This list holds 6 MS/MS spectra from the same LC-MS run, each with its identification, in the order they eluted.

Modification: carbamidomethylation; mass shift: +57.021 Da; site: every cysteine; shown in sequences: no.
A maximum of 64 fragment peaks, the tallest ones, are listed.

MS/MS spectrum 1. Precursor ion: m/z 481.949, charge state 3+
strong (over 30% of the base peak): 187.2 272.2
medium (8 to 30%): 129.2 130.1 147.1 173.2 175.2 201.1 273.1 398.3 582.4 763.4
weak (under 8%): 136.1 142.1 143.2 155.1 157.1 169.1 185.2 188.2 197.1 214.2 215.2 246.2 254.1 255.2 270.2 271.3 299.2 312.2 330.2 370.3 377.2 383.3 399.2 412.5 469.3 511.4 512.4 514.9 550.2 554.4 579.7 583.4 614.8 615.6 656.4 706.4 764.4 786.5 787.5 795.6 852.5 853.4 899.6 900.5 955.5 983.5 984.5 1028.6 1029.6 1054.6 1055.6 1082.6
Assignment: KAVVIAVGGVYDPR
Match probability: 0.99
Fragment assignments: [(136.1, "imm Y"), (157.1, "y1-H2O"), (175.2, "y1"), (255.2, "y2-NH3"), (271.3, "a3"), (272.2, "y2"), (299.2, "b3"), (398.3, "b4 or b9²⁺"), (511.4, "b5"), (512.4, "b5 M+1"), (550.2, "y4"), (582.4, "b6"), (583.4, "b6 M+1"), (706.4, "y6"), (763.4, "y7"), (764.4, "y7 M+1"), (795.6, "b9")]

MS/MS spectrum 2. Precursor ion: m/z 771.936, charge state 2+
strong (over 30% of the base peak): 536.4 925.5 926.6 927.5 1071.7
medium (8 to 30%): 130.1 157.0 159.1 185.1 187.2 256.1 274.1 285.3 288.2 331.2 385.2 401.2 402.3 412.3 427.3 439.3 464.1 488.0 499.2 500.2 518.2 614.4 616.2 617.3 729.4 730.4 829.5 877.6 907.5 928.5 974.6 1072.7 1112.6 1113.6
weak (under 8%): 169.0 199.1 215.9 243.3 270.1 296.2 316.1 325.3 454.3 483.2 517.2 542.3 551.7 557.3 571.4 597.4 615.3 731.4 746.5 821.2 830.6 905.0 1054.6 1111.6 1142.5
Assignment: SAELAPPPPLAPGGLR
Match probability: 0.98
Fragment assignments: [(157.0, "y1-H2O"), (159.1, "b2"), (270.1, "b3-H2O"), (288.2, "b3 or y2"), (385.2, "y4-NH3"), (401.2, "b4"), (402.3, "y4"), (439.3, "y9²⁺"), (454.3, "b5-H2O"), (488.0, "y10²⁺"), (499.2, "y5"), (536.4, "y11²⁺"), (877.6, "y9"), (974.6, "y10"), (1054.6, "y11-NH3"), (1071.7, "y11"), (1072.7, "y11 M+1")]

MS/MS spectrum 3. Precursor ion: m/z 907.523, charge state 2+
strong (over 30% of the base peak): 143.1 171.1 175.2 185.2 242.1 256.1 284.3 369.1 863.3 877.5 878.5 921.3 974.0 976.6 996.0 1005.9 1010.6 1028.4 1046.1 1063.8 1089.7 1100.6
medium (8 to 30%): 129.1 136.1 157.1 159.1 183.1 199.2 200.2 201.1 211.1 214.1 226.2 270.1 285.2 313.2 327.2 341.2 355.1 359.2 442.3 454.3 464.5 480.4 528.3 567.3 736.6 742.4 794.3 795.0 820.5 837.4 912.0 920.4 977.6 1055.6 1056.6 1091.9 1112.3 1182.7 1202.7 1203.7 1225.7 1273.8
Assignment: AVTPTAALLVGSTSLSVAR
Match probability: 0.99
Fragment assignments: [(143.1, "a2"), (157.1, "y1-H2O"), (171.1, "b2"), (175.2, "y1"), (327.2, "y3-H2O"), (341.2, "a4"), (369.1, "b4"), (442.3, "a5"), (528.3, "y5-NH3"), (820.5, "y8"), (877.5, "y9"), (878.5, "y9 M+1"), (976.6, "y10"), (977.6, "y10 M+1"), (1089.7, "y11"), (1182.7, "b13"), (1202.7, "y12"), (1203.7, "y12 M+1"), (1273.8, "y13")]

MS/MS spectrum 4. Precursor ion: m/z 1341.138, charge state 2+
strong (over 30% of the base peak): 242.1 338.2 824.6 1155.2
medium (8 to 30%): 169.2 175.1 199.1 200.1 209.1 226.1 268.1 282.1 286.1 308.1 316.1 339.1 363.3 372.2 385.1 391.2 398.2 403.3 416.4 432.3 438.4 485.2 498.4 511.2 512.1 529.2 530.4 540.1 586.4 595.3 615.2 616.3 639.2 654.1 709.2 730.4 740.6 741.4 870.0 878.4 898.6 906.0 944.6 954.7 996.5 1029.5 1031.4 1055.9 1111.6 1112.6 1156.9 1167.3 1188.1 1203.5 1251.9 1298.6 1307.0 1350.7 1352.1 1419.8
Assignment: LQAGDTAPAFSLPDADGNTVSLSDYR
Match probability: 0.90
Fragment assignments: [(175.1, "y1"), (242.1, "b2"), (338.2, "y2"), (485.2, "b5"), (540.1, "y4"), (586.4, "b6"), (639.2, "b7-H2O"), (740.6, "y6"), (944.6, "a10"), (1031.4, "a11"), (1111.6, "y10"), (1112.6, "y10 M+1")]

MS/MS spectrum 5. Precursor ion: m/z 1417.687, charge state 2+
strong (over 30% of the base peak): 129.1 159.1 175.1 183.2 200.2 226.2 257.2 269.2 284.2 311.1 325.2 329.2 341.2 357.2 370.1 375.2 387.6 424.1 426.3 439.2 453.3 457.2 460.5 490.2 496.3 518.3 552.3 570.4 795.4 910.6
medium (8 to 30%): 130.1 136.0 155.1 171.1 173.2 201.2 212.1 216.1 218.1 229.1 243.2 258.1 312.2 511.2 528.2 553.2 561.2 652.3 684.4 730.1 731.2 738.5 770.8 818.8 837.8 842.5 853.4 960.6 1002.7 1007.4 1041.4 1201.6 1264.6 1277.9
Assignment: TVGAQIPTGFDPTVWGISPDM(+15.99)ASSIDR
Match probability: 0.90
Fragment assignments: [(159.1, "imm W"), (173.2, "a2"), (175.1, "y1"), (183.2, "b2-H2O"), (329.2, "b4"), (439.2, "b5-H2O"), (457.2, "b5"), (490.2, "y4"), (552.3, "b6-H2O"), (570.4, "b6"), (795.4, "y7"), (910.6, "y8"), (1007.4, "y9"), (1264.6, "y12")]

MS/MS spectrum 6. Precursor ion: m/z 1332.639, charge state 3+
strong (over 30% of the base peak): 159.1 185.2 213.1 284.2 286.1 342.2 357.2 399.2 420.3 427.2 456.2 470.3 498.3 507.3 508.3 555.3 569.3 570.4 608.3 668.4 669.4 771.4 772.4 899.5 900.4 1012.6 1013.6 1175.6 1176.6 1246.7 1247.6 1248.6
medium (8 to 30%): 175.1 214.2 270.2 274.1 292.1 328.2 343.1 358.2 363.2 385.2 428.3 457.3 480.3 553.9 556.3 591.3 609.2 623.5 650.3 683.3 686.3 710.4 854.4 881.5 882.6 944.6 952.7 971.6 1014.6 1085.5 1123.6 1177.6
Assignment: VIAVDAVPDDVASTWVNPDEPDETTIAYLQYTSGSTR
Match probability: 0.90
Fragment assignments: [(159.1, "imm W"), (175.1, "y1"), (185.2, "a2"), (213.1, "b2"), (284.2, "b3"), (363.2, "y3"), (420.3, "y4"), (480.3, "b5-H2O"), (498.3, "b5"), (507.3, "y5"), (569.3, "b6"), (570.4, "b6 M+1"), (591.3, "y6-NH3"), (608.3, "y6"), (609.2, "y6 M+1"), (650.3, "b7-H2O"), (668.4, "b7"), (771.4, "y7"), (772.4, "y7 M+1"), (899.5, "y8"), (900.4, "y8 M+1"), (1012.6, "y9"), (1013.6, "y9 M+1"), (1175.6, "y10"), (1246.7, "y11"), (1247.6, "y11 M+1")]

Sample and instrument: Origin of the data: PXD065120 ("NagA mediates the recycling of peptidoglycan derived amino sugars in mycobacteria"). Sampled organism(s): Mycolicibacterium smegmatis. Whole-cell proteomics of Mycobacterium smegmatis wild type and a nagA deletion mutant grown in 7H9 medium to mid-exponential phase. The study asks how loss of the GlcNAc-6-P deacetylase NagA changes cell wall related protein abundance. Sample details: material: whole cells; medium: Middlebrook 7H9; time: mid-exponential phase (OD600 0.8); genotype: wild type. Protease: trypsin. Instrument of acquisition: Orbitrap Fusion. Fragment masses are of low resolution, good to about 0.5 m/z.